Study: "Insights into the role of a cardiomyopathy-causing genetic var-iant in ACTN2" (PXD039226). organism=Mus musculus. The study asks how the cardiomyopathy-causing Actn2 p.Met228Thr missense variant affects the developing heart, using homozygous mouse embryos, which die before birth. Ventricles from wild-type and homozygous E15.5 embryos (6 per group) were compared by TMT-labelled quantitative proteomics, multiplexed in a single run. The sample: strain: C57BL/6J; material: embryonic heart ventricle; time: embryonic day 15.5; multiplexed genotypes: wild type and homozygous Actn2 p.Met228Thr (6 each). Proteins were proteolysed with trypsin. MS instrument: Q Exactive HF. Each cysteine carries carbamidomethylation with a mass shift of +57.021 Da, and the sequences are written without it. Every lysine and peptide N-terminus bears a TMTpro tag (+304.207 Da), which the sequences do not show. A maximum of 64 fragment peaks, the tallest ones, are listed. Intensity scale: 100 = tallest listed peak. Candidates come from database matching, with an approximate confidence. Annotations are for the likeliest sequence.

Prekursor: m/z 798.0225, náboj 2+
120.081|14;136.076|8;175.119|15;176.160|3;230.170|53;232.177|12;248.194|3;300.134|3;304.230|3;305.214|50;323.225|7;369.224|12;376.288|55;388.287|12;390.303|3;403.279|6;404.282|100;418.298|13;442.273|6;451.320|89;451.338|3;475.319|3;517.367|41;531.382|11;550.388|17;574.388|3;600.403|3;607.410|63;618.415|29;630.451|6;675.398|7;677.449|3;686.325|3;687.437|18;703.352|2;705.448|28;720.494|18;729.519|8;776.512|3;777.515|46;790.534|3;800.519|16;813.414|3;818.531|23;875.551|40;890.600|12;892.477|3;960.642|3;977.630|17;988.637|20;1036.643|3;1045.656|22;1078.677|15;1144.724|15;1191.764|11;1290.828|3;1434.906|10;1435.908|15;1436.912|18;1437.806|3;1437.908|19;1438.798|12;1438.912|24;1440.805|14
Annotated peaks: 305.214 tag ion, 376.288 a1, 404.282 b1, 451.320 y1, 517.367 b2, 550.388 y2, 600.403 b3-H2O, 607.410 y3, 618.415 b3, 677.449 a4, 687.437 b4-H2O, 705.448 b4, 720.494 y4, 777.515 y5, 790.534 a5, 800.519 b5-H2O, 818.531 b5, 875.551 b6, 890.600 y6, 960.642 a7, 977.630 y7, 988.637 b7, 1045.656 b8, 1078.677 y8, 1144.724 b9, 1191.764 y9
Match: VLTSLGLGVK
Certainty: firm
Other candidates: none close
PTMs: only the fixed ones
Chemical formula: C61[13C]14H133N13[15N]4O19
Precursor error: -0.6 ppm
Intensity explained: 69%
Backbone bonds with an ion: 9 of 9
Protein: Hemoglobin subunit beta-H1 (Hbb-bh1, P04444)
Residues whose order the peaks leave open: none